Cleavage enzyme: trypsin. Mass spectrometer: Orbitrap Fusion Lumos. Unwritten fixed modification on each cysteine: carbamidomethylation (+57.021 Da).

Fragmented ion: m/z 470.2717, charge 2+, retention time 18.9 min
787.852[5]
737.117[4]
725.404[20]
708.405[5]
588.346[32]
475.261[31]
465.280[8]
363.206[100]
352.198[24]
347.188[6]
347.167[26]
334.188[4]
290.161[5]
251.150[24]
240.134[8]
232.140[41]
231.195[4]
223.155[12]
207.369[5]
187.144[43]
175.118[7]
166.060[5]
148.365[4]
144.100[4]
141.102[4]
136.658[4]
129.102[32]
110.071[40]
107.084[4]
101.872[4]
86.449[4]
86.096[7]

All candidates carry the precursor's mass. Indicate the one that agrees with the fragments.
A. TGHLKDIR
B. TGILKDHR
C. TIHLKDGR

TIHLKDGR, choice C. For the b and y ions, the match counts are 1 for A, 1 for B and 10 for C.

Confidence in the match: 0.99
Labelled peaks:
- Imm-L/I, 86.096
- Imm-H, 110.071
- y1, 175.118
- a2, 187.144
- internal IH-CO, 223.155
- y2, 232.140
- internal IH, 251.150
- b3-H2O, 334.188
- y3, 347.167
- b3, 352.198
- y6^2, 363.206
- b4, 465.280
- y4, 475.261
- y5, 588.346
- b6, 708.405
- y6, 725.404